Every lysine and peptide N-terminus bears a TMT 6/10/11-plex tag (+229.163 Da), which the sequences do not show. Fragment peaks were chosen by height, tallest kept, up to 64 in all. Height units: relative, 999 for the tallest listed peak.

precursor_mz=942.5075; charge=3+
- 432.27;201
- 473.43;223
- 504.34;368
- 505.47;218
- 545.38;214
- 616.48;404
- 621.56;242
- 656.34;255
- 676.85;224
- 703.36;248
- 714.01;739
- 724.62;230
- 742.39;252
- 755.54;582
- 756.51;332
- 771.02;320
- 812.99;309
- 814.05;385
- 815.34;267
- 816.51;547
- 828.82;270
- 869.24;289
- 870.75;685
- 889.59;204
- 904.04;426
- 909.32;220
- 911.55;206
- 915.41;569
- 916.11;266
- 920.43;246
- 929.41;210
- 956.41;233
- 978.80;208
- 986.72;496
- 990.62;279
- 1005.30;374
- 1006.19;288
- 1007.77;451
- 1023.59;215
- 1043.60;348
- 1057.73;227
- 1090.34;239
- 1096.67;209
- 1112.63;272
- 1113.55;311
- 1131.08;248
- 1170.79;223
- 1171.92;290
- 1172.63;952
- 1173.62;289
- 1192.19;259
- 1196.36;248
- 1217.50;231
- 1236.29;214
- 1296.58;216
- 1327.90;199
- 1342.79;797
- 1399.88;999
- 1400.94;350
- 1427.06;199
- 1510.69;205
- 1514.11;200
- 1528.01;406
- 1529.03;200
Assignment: VVVVEDHYQQGGLGEAVLSALAGER (very strong)
Elemental formula: C121[13C]4H202N33[15N]O40
Mass error: +3.0 ppm
Intensity explained: 57%
Cleavages seen: 16 of 24
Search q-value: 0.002
Protein's organism: Drosophila melanogaster
Measured neutral mass: 2824.501 Da
Residues whose order the peaks leave open: V1-E5, G14-E15, A22-R25
Labelled peaks:
1399.88	y15
1172.63	y12
1342.79	y14
714.01	b10 2+
870.75	b6
755.54	b5
915.41	y9
816.51	y8
986.72	y10
1007.77	b7
1528.01	y16
616.48	y6
504.34	b7 2+
1400.94	y15 isotope
756.51	b5 isotope
771.02	b12 2+
1173.62	y12 isotope
828.82	y17 2+
703.36	y7
920.43	b15 2+
956.41	b16 2+
1170.79	b8
545.38	y5
1096.67	b19-H2O 2+
978.80	y19 2+
911.55	b15-H2O 2+
432.27	y4
1529.03	y16 isotope
1427.06	b10

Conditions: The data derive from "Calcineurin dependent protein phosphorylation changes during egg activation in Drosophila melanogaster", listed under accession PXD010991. Source organism: Drosophila melanogaster. Sample details: material: mature oocytes and activated unfertilized eggs (mixed in TMT set); extract: global proteome (high-pH reversed-phase fractions combined); mixed conditions: control and calcineurin-perturbed germline, oocyte and activated egg. Proteins were cut into peptides with trypsin. Source instrument: Orbitrap Fusion. Expect fragment mass errors of up to 0.5 m/z.